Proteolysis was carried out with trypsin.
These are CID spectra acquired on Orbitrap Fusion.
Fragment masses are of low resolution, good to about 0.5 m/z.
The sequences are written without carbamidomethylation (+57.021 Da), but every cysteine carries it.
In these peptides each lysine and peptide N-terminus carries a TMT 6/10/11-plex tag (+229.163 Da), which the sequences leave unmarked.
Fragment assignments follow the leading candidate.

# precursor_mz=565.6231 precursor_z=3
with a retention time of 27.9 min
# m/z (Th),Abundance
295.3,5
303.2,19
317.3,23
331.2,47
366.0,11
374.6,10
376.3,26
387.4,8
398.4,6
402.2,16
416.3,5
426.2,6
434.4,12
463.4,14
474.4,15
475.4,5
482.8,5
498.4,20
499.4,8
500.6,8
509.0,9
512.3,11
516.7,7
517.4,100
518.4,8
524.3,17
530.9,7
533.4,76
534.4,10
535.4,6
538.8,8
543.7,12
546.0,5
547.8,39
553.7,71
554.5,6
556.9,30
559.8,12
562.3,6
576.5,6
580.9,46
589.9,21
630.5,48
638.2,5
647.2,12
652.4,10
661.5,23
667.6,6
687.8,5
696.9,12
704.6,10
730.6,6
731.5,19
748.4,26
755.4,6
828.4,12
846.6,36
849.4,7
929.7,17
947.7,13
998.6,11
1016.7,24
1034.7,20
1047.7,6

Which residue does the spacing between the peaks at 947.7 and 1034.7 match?
With a residue mass of 87.0, serine (S) matches the gap of 87.0.

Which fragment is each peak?
mz,ion
517.4,y4
533.4,b8²⁺
630.5,y5
580.9,b9-H2O²⁺
846.6,y7
748.4,b5
661.5,b4
589.9,b9²⁺
1034.7,y9
303.2,y2
731.5,y6
402.2,y3
474.4,y8²⁺
947.7,y8
434.4,b2
696.9,b11²⁺
559.8,precursor-H2O³⁺
509.0,y9-H2O²⁺
518.4,y4 13C
849.4,b6
562.3,b3
1047.7,b8-H2O
482.8,b7²⁺

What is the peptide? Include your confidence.
- GM[+15.9949]QVSTDTLDVQR, secure

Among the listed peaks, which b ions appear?
b2, b3, b4, b5, b6, b7, b8, b9 and b11.

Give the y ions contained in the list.
y2, y3, y4, y5, y6, y7, y8 and y9.

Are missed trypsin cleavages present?
The peptide contains none.